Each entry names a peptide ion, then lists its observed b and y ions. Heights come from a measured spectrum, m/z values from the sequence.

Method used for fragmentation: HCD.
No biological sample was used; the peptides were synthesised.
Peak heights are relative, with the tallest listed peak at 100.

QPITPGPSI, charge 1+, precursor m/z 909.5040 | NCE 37
219.13 17 y2
226.12 5 b2
316.19 96 y3
339.20 15 b3
373.21 45 y4
440.25 4 b4
470.26 100 y5
571.31 18 y6
778.41 8 b8

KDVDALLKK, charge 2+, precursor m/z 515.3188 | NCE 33
147.11 76 y1
244.13 30 b2
275.21 62 y2
343.20 16 b3
388.29 30 y3
451.27 8 y8^2+
458.22 19 b4
501.38 11 y4
529.26 16 b5
572.41 27 y5
642.35 46 b6
687.44 35 y6
755.43 38 b7
786.51 46 y7
883.52 14 b8
901.54 100 y8

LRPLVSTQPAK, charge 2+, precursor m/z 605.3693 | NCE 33
147.11 29 y1
218.15 11 y2
270.19 24 b2
290.20 3 b5^2+
315.20 93 y3
333.72 1 b6^2+
384.24 2 b7^2+
443.26 2 y4
448.27 9 b8^2+
470.78 5 y9^2+
480.33 4 b4
496.80 4 b9^2+
544.31 1 y5
548.83 2 y10^2+
579.40 17 b5
631.34 7 y6
666.43 9 b6
730.41 4 y7
767.48 14 b7
895.54 100 b8
940.55 24 y9
1063.63 18 b10

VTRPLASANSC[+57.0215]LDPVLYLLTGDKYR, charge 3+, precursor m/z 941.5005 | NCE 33
175.12 27 y1
201.12 10 b2
338.18 8 y2
357.22 22 b3
426.73 10 y7^2+
455.76 8 b9^2+
466.28 55 y3
499.27 22 b10^2+
564.81 8 y9^2+
567.36 10 b5
581.30 6 y4
693.35 16 b13^2+
719.41 15 y12^2+
725.43 11 b7
739.37 71 y6
741.87 9 b14^2+
791.41 9 b15^2+
796.47 27 b8
847.95 5 b16^2+
852.46 88 y7
910.51 25 b9
965.54 61 y8
997.54 26 b10
1128.60 90 y9
1157.57 20 b11
1241.69 58 y10
1270.66 13 b12
1340.76 11 y11
1385.68 100 b13
1437.81 34 y12
1552.84 14 y13

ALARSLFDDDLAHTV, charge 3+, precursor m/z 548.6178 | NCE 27
110.07 9 immonium H
118.09 3 y1
185.13 36 b2
219.13 6 y2
256.17 1 b3
270.66 6 y5^2+
306.70 7 b6^2+
328.17 2 y6^2+
356.19 26 y3
380.23 3 b7^2+
385.69 3 y7^2+
412.27 6 b4
427.23 41 y4
437.74 7 b8^2+
443.20 3 y8^2+
495.26 6 b9^2+
499.30 10 b5
516.74 7 y9^2+
540.31 28 y5
552.77 8 b10^2+
612.38 72 b6
655.34 28 y6
694.84 4 y12^2+
713.36 2 b13^2+
730.36 100 y13^2+
759.45 27 b7
763.88 2 b14^2+
770.37 30 y7
786.90 13 y14^2+
874.48 13 b8
885.39 39 y8
989.51 5 b9
1032.46 8 y9
1104.53 24 b10
1217.62 1 b11

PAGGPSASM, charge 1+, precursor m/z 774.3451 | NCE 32
150.06 7 y1
169.10 21 b2
226.12 25 b3
237.09 13 y2
283.14 78 b4
308.13 8 y3
380.19 18 b5
395.16 5 y4
467.22 39 b6
492.21 100 y5
538.26 59 b7
549.23 33 y6
606.26 23 y7
625.29 31 b8
677.29 18 y8